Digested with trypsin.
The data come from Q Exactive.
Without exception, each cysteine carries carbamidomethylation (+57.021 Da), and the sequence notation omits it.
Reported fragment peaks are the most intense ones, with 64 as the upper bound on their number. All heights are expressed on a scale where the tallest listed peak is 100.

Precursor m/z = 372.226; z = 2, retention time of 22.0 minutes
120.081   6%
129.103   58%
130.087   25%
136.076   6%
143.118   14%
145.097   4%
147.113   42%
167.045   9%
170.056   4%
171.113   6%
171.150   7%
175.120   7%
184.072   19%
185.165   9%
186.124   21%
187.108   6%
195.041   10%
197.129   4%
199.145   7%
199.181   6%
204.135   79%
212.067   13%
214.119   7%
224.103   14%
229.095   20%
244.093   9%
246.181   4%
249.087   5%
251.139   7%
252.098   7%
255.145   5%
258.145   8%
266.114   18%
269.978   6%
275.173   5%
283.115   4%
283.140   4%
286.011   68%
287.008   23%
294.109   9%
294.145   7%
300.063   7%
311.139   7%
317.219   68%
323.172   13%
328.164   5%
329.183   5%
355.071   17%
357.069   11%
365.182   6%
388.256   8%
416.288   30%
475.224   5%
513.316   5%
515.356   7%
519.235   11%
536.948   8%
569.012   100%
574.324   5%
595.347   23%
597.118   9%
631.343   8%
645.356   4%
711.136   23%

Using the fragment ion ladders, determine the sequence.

The uncharged mass of the precursor at m/z 372.226 (2+) is 742.437 Da.

y series, reading in from the C-terminus, initial value water plus a proton (19.018):
y1 147.113: +128.095 = K
y2 204.135: +57.022 = G
y3 317.219: +113.084 = L/I
y4 416.288: +99.069 = V
y5 515.356: +99.068 = V
The last y ion falls 228.09 short of MH+, which corresponds to perhaps M + P, or N + N (order unknown)

b series, read from the N-terminus, beginning at a proton (1.007):
b2 229.095: +228.088 = perhaps M + P, or N + N (order unknown)
b3 328.164: +99.069 = V

Result: <228.088>VVLGK, incomplete where a mass is shown. Each L may be isoleucine.

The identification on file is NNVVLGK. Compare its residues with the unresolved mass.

228.088 Da is NN, whose residues add up to 228.086.
The peptide's calculated mass is 742.434 Da.

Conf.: very strong
Fragment ions: 129.103 is y1-H2O; 130.087 is y1-NH3; 147.113 is y1; 186.124 is y2-H2O; 187.108 is y2-NH3; 204.135 is y2; 212.067 is b2-NH3; 229.095 is b2; 311.139 is b3-NH3; 317.219 is y3; 328.164 is b3; 416.288 is y4; 515.356 is y5